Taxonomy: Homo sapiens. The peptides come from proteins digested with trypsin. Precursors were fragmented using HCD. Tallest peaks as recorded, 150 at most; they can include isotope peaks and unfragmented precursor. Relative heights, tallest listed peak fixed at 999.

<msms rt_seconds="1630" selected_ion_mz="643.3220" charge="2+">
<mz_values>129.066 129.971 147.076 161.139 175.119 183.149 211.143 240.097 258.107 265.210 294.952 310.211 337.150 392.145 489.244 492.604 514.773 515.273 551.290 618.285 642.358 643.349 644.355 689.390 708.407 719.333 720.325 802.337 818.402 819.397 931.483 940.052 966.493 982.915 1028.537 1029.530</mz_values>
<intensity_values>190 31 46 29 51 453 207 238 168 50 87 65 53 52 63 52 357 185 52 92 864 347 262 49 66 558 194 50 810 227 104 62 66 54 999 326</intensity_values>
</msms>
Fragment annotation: 175.119 [y(1)]; 183.149 [PI-CO internal]; 211.143 [PI internal]; 240.097 [b(2)-H2O]; 258.107 [b(2)]; 310.211 [PIV internal]; 337.150 [b(3)-H2O]; 489.244 [y(4)]; 514.773 [y(9) 2+]; 515.273 [y(9) 2+ isotope]; 618.285 [y(5)]; 719.333 [y(6)]; 818.402 [y(7)]; 931.483 [y(8)]; 1028.537 [y(9)]
ID: EQPIVTENAER (confidence 99%)
Modified residues: none; Elemental formula: C53H88N16O21; Matched intensity: 58%; Bonds covered: 7 of 10; Source protein: Adhesion G-protein coupled receptor V1 (ADGRV1, Q8WXG9); Location: 4809-4819; Taxon: Homo sapiens; Stretches of unproven order: E1-Q2, N8-E10